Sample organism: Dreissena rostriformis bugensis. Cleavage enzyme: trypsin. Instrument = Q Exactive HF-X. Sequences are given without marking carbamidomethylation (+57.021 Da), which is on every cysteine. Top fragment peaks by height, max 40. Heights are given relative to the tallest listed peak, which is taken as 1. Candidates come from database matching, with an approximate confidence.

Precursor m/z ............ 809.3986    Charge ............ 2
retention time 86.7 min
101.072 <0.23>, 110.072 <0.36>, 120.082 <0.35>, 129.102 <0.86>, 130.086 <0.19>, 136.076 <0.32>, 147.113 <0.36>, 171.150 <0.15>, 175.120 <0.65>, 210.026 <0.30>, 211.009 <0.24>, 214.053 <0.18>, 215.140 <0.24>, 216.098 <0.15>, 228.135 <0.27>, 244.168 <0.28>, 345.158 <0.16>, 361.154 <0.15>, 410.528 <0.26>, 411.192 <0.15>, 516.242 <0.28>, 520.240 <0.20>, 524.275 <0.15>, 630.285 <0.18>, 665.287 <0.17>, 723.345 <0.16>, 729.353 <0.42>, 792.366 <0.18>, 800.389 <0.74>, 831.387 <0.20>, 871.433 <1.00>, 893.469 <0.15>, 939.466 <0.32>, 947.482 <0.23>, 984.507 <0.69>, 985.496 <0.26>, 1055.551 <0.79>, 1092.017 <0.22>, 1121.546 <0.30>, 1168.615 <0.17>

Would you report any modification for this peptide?
No, there is none to report.

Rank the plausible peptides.
TTSCLALAAVNPEDR [99%]

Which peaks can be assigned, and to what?
175.12 y1; 516.24 y4; 630.29 y5; 729.35 y6; 800.39 y7; 871.43 y8; 984.51 y9; 1055.55 y10; 345.16 int. CLA; 361.15 int. SCL